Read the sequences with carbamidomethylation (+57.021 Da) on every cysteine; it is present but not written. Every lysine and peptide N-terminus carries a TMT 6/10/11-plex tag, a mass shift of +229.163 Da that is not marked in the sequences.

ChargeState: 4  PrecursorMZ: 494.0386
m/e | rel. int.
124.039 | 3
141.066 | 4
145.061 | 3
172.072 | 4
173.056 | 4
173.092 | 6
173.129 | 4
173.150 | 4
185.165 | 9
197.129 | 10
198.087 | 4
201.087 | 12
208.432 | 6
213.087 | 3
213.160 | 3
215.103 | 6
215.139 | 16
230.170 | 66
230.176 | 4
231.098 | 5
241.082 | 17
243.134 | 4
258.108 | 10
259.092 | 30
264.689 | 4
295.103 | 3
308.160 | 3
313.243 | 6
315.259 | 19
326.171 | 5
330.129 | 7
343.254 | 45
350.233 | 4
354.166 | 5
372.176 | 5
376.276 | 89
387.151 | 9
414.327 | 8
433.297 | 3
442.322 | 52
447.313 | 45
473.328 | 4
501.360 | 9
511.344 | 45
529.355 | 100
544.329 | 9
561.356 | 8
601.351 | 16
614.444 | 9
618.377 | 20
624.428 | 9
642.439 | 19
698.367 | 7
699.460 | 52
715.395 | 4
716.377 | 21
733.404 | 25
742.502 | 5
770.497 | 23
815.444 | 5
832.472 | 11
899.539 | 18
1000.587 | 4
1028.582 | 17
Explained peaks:
  145.061 int. DG-CO
  172.072 int. GN
  173.056 int. DG
  173.092 int. AE-CO
  185.165 int. IV-CO
  201.087 int. AE
  213.160 int. IV
  215.103 int. VD
  215.139 int. EI-CO
  230.170 intact tag
  231.098 int. EE-CO
  241.082 int. EE-H2O
  243.134 int. EI
  258.108 int. GAE
  259.092 int. EE
  315.259 a1
  330.129 int. AEE
  343.254 b1
  354.166 int. EEI-H2O
  372.176 int. EEI
  376.276 y1
  387.151 int. GAEE
  414.327 a2
  442.322 b2
  447.313 y2
  501.360 a3
  511.344 b3-H2O
  529.355 b3
  544.329 y3-NH3
  561.356 y3
  601.351 y4-NH3
  614.444 a4
  618.377 y4
  624.428 b4-H2O
  642.439 b4
  699.460 b5
  715.395 y5-H2O
  716.377 y5-NH3
  733.404 y5
  742.502 a6
  770.497 b6
  815.444 y6-NH3
  832.472 y6
  899.539 b7
  1000.587 a8
  1028.582 b8
First choice: LVSIGAEEIVDGNAK
Chance of being right: 99%
Chemical formula: C81[13C]8H151N19[15N]2O28 | Theoretical neutral mass: 1972.1247 Da | Bond coverage: 14 of 14 | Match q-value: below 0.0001 | Protein match: Alpha-actinin-4 (ACTN4, O43707) | Residues: 126-140 | Protein's organism: Homo sapiens | Neutral mass: 1972.125 Da

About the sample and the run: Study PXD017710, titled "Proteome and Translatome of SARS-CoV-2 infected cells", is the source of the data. Organism(s): Homo sapiens. Experimental condition: run type: fraction series; material: cells; fraction: 3. Digestion of the proteins employed trypsin. How were the spectra acquired? On Q Exactive HF, using HCD.